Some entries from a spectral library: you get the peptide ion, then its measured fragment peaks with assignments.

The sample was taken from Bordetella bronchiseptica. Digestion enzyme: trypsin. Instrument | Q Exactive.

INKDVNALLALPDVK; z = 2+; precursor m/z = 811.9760
<129.102, 78> <y1-H2O>
<130.086, 15> <y1-NH3>
<136.075, 5>
<147.113, 28> <y1>
<175.118, 6>
<183.113, 8>
<185.092, 5> <PD-CO internal>
<199.180, 21>
<209.091, 8>
<211.108, 5> <b2-NH3>
<213.087, 29> <PD internal>
<226.118, 26>
<227.175, 18>
<228.134, 12> <b2>
<228.170, 7> <y2-H2O>
<240.135, 5>
<243.145, 15> <NK internal>
<244.127, 6> <KD internal>
<246.181, 68> <y2>
<258.144, 11>
<284.160, 5>
<284.196, 21>
<298.210, 8> <ALL internal>
<299.171, 7> <NAL internal>
<312.155, 20> <PDV internal>
<339.200, 5> <b3-NH3>
<343.196, 6> <y3-H2O>
<353.217, 9>
<355.270, 10>
<356.230, 6> <b3>
<358.170, 9> <NKD internal>
<361.208, 5> <y3>
<371.233, 5>
<400.183, 8> <DVNA internal>
<425.240, 5> <LPDV internal>
<440.249, 4> <y4-H2O>
<453.247, 7> <b4-H2O>
<454.230, 6> <b4-NH3>
<457.239, 7> <NKDV internal>
<458.260, 100> <y4>
<471.256, 22> <b4>
<483.290, 8>
<553.296, 5> <b5-NH3>
<561.290, 6>
<570.327, 9> <b5>
<571.356, 17> <y5>
<642.385, 19> <y6>
<697.383, 6>
<698.409, 9> <y13++>
<755.469, 18> <y7>
<788.414, 4>
<866.434, 7>
<868.555, 11> <y8>
<916.472, 8>
<938.566, 6>
<939.582, 14> <y9>
<987.505, 4>
<1044.531, 8>
<1052.604, 9> <b10>
<1053.625, 22> <y10>
<1141.584, 41>
<1152.704, 8> <y11>
<1242.634, 11>
<1267.726, 11> <y12>
Confidence: 99%

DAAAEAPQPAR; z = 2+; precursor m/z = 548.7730
<101.072, 6> <immonium Q>
<102.056, 10> <immonium E>
<110.072, 16>
<112.087, 5> <immonium R-NH3>
<115.087, 18> <AA-CO internal>
<116.071, 5>
<129.066, 7>
<129.102, 24>
<130.087, 13>
<131.082, 19>
<136.076, 10>
<141.066, 8>
<141.103, 7> <AP-CO internal>
<143.082, 24> <AA internal>
<145.097, 6>
<147.113, 16>
<157.097, 6>
<158.092, 6> <y1-NH3>
<159.077, 69> <a2>
<167.081, 6>
<169.098, 8> <AP internal>
<171.077, 9>
<173.092, 7> <AE-CO internal>
<175.119, 25> <y1>
<187.072, 100> <b2>
<187.089, 5>
<189.087, 12>
<199.108, 5>
<201.087, 16> <AE internal>
<213.087, 14>
<214.120, 5> <AAA internal>
<217.082, 37>
<226.118, 12> <PQ internal>
<242.113, 9>
<245.096, 6>
<248.161, 5>
<249.091, 6>
<258.109, 71> <b3>
<272.124, 15> <AAE internal>
<284.664, 7> <y5++>
<288.203, 5>
<297.156, 5> <APQ internal>
<307.143, 9>
<326.182, 19> <y3-NH3>
<329.147, 15> <b4>
<343.208, 25> <y3>
<345.213, 30>
<406.162, 5>
<458.186, 7> <b5>
<482.272, 7>
<551.294, 8> <y5-NH3>
<568.321, 89> <y5>
<628.367, 6>
<639.357, 47> <y6>
<650.263, 5>
<692.366, 16>
<714.260, 5>
<747.315, 12>
<768.402, 47> <y7>
<775.407, 6>
<811.316, 12>
<839.433, 41> <y8>
<882.339, 5>
<910.477, 12> <y9>
Confidence: 99%

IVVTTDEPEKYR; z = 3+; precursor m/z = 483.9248
<101.071, 9>
<102.055, 15> <immonium E>
<104.054, 13>
<110.072, 26>
<112.088, 9> <immonium R-NH3>
<115.087, 12>
<116.071, 9>
<120.081, 34>
<127.087, 100>
<128.108, 10>
<129.103, 35>
<130.087, 23>
<136.076, 37> <immonium Y>
<147.113, 16>
<157.097, 9>
<157.134, 20>
<158.092, 20> <y1-NH3>
<171.114, 7>
<171.149, 17>
<173.129, 27>
<175.090, 84>
<175.107, 9>
<175.120, 58> <y1>
<183.113, 11>
<185.092, 10>
<185.129, 20>
<185.165, 83> <a2>
<187.108, 75>
<199.144, 9>
<201.124, 19>
<203.085, 58>
<203.102, 8>
<207.113, 17>
<213.160, 31> <b2>
<215.102, 13>
<217.082, 14>
<217.137, 11>
<223.107, 17>
<227.103, 7>
<235.108, 10>
<254.149, 8>
<256.166, 8>
<300.119, 10>
<316.169, 17>
<330.141, 12>
<338.182, 8> <y2>
<346.691, 7> <y5++>
<347.168, 12>
<466.277, 14> <y3>
<493.207, 9>
<510.230, 28>
<519.249, 7> <y8++>
<569.773, 12> <y9++>
<581.267, 51>
<652.305, 75>
<680.356, 8>
<692.372, 64> <y5>
<694.386, 7>
<751.395, 11>
<765.388, 54>
<821.412, 17> <y6>
<936.439, 18> <y7>
<1037.490, 27> <y8>
<1138.523, 12>
Confidence: 99%

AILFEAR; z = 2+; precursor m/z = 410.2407
<104.046, 3>
<104.453, 5>
<104.459, 8>
<112.087, 6> <immonium R-NH3>
<114.067, 4>
<116.071, 4>
<120.082, 15> <immonium F>
<133.243, 3>
<134.956, 3>
<136.076, 4>
<157.134, 100> <a2>
<158.092, 9> <y1-NH3>
<169.134, 17>
<175.119, 21> <y1>
<185.129, 24> <b2>
<197.129, 5>
<199.179, 3>
<213.616, 3>
<229.129, 8> <y2-NH3>
<233.164, 13> <LF-CO internal>
<246.134, 4>
<246.156, 37> <y2>
<249.123, 5> <FE-CO internal>
<261.160, 10> <LF internal>
<277.117, 4> <FE internal>
<340.162, 6>
<353.212, 3>
<375.198, 9> <y3>
<417.839, 6>
<505.240, 4> <y4-NH3>
<508.290, 14>
<522.266, 34> <y4>
<522.902, 3>
<574.035, 3>
<607.357, 9>
<635.352, 59> <y5>
<704.405, 4>
<705.405, 4>
<753.305, 3>
Confidence: 99%

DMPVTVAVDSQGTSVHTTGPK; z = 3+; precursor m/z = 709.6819
<101.071, 19> <immonium Q>
<104.053, 8> <immonium M>
<104.406, 6>
<110.071, 15> <immonium H>
<115.086, 6>
<120.081, 22>
<129.102, 16> <y1-H2O>
<136.076, 15>
<143.118, 26>
<147.113, 11> <y1>
<158.092, 8>
<169.133, 100>
<171.076, 53>
<171.112, 24>
<173.128, 34>
<175.119, 25>
<183.112, 7>
<197.128, 52>
<201.123, 36>
<215.102, 7>
<215.139, 6>
<219.079, 49> <a2>
<228.134, 6>
<242.149, 10>
<244.165, 6> <y2>
<247.075, 20> <b2>
<254.149, 9> <TVA-H2O internal>
<269.124, 6>
<270.180, 6> <VAV internal>
<272.159, 29> <TVA internal>
<280.165, 32> <PVT-H2O internal>
<286.140, 12> <AVD internal>
<298.176, 38> <PVT internal>
<301.186, 14> <y3>
<305.159, 6>
<306.163, 8>
<344.126, 9> <b3>
<351.238, 8>
<371.228, 10> <VTVA internal>
<379.233, 11>
<387.165, 6>
<397.243, 8> <PVTV internal>
<402.235, 8> <y4>
<468.283, 13> <PVTVA internal>
<503.282, 15> <y5>
<567.348, 7> <PVTVAV internal>
<600.305, 10> <y12++>
<640.345, 25> <y6>
<657.819, 7> <y13++>
<707.348, 7> <y14++>
<734.365, 7> <y15-NH3++>
<739.405, 9> <y7>
<742.868, 13> <y15++>
<826.442, 21> <y8>
<842.928, 7> <y17++>
<927.489, 12> <y9>
<984.509, 43> <y10>
<1095.537, 8> <y11-NH3>
<1112.575, 7> <y11>
<1113.564, 7>
<1199.601, 17> <y12>
<1314.622, 20> <y13>
<1413.692, 9> <y14>
<1484.729, 7> <y15>
Confidence: 99%

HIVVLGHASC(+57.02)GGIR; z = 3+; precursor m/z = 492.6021
<101.071, 3>
<104.576, 3>
<110.072, 100> <immonium H>
<112.087, 2> <immonium R-NH3>
<115.087, 4>
<120.081, 8>
<129.103, 12>
<130.086, 3>
<136.076, 8>
<138.055, 2>
<138.066, 5>
<141.066, 3>
<143.118, 7> <LG-CO internal>
<147.113, 4>
<157.134, 10>
<158.093, 5> <y1-NH3>
<167.093, 4> <GH-CO internal>
<171.113, 3> <LG internal>
<171.149, 7> <VV-CO internal>
<173.128, 3>
<175.119, 18> <y1>
<178.134, 9>
<183.113, 4>
<185.129, 13>
<185.165, 9> <IV-CO internal>
<186.088, 5>
<195.088, 4> <GH internal>
<197.129, 2>
<199.145, 5> <VV internal>
<201.124, 9>
<211.144, 2>
<213.160, 8> <IV internal>
<223.155, 32> <a2>
<229.117, 7>
<242.149, 7>
<251.150, 14> <b2>
<256.165, 3>
<271.177, 2> <y2-NH3>
<288.203, 2> <y2>
<307.684, 3>
<322.662, 7>
<332.209, 6> <b3-H2O>
<350.219, 5> <b3>
<402.245, 4> <y4>
<429.206, 4> <y8++>
<449.286, 2> <b4>
<457.716, 3> <y9++>
<476.227, 2>
<547.266, 3>
<562.276, 3> <y5>
<580.322, 9>
<602.329, 5>
<614.362, 17>
<619.394, 6> <b6>
<644.318, 8>
<649.310, 15> <y6>
<673.365, 11>
<720.346, 18> <y7>
<728.407, 3>
<744.399, 12>
<799.435, 6>
<870.485, 3>
<914.423, 7> <y9>
<1027.511, 4> <y10>
Confidence: 99%